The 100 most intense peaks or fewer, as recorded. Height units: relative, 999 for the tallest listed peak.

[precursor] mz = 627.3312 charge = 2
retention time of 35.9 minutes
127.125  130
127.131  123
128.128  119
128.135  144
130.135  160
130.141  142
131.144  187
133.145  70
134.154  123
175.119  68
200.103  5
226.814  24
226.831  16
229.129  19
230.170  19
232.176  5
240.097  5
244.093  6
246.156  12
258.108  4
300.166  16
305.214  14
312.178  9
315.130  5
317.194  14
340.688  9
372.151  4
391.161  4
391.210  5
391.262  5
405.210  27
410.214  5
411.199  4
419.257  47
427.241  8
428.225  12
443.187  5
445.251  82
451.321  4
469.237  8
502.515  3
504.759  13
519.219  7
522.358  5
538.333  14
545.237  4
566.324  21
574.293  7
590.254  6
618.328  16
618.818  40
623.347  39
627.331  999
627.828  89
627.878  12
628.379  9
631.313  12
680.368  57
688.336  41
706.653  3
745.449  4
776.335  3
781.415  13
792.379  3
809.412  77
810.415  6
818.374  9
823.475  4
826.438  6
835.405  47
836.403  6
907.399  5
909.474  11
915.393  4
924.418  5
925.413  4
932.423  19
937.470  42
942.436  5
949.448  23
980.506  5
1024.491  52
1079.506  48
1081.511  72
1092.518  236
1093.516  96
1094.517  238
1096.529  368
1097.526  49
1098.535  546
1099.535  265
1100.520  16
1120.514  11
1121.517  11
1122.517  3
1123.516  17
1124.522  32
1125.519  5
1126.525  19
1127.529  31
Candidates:
1) [TMTpro]-NFGGEQAAR (high)
Calculated monoisotopic mass: 1252.6485 Da
Share of listed intensity explained: 56%
Backbone bonds with an ion: 8 of 8
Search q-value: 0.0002
Neutral mass: 1252.648 Da
Residues the ladder does not order: none
Fragment ions: 127.125 is reporter ion, 127.131 is reporter ion, 128.128 is reporter ion, 128.135 is reporter ion, 130.135 is reporter ion, 130.141 is reporter ion, 131.144 is reporter ion, 133.145 is reporter ion, 134.154 is reporter ion, 175.119 is y1, 229.129 is y2-NH3, 244.093 is GGE internal, 246.156 is y2, 300.166 is y3-NH3, 305.214 is intact tag, 315.130 is GEQ internal, 317.194 is y3, 372.151 is GGEQ internal, 391.161 is FGGE internal, 391.262 is a1, 419.257 is b1, 427.241 is y4-H2O, 428.225 is y4-NH3, 445.251 is y4, 538.333 is a2, 566.324 is b2, 574.293 is y5, 618.328 is p-H2O++, 618.818 is p-NH3++, 623.347 is b3, 627.331 is p++, 627.828 is p++ M+1, 631.313 is y6, 680.368 is b4, 688.336 is y7, 781.415 is a5, 792.379 is b5-NH3, 809.412 is b5, 810.415 is b5 M+1, 818.374 is y8-NH3, 835.405 is y8, 836.403 is y8 M+1, 909.474 is a6, 937.470 is b6

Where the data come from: Protease: trypsin. The mass spectrometer was Orbitrap Fusion Lumos.